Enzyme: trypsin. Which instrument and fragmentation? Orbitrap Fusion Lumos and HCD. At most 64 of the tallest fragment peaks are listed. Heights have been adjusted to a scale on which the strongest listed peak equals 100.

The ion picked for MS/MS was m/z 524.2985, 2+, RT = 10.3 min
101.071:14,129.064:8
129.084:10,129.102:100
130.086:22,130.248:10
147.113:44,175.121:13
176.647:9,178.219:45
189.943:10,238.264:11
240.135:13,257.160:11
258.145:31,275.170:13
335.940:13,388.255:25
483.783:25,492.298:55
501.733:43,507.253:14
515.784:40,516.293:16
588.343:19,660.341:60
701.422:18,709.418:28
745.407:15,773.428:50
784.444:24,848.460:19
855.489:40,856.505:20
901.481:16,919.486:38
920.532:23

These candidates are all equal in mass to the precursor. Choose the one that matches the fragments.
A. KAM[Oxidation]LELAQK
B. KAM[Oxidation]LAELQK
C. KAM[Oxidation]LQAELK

B, namely KAM[Oxidation]LAELQK. Matches (b and y ions) = 8 for A, 10 for B and 6 for C.

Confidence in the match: 99%
Ion assignments: y1+ (147.113), y2+ (275.170), y3+ (388.255), y5+ (588.343), y6+ (701.422), y7+ (848.460), y8+ (919.486), b6+ (660.341), b7+ (773.428), b8+ (901.481), y1-H2O+ (129.102), y1-NH3+ (130.086), y2-H2O+ (257.160), y2-NH3+ (258.145), y8-CH4SO+ (855.489), precursor-CH4SO++ (492.298), precursor-NH3++ (515.784), imm. Q (101.071)